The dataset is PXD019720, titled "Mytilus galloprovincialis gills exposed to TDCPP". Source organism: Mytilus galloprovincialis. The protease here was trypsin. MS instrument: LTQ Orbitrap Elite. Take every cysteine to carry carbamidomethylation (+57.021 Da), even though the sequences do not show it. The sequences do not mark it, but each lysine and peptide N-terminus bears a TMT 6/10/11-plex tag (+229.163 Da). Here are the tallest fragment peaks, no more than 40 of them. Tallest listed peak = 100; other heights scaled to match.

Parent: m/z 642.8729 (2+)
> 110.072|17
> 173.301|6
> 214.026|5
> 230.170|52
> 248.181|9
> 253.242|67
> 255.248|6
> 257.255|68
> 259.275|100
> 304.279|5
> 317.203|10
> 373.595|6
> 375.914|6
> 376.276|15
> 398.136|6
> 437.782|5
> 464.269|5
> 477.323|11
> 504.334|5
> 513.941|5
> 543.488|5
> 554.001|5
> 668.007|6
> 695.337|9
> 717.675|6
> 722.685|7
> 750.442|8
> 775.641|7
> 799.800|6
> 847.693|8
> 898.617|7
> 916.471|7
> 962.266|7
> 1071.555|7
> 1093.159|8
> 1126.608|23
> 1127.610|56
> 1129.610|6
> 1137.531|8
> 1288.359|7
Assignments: 376.276 is y1, 477.323 is y2, 750.442 is y4, 317.203 is b1, 464.269 is b2, 695.337 is b4, 230.170 is tag ion
Proposed sequence: SFACLTK
Posterior probability: 90%
Elemental formula: C52[13C]8H99N11[15N]2O15S; Mass error: -0.1 ppm; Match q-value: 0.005; From protein: Ubiquitin fusion degradation protein 1 (MGAL_10B074245, A0A8B6GXN4); Location: 141-147; Protein's organism: Mytilus galloprovincialis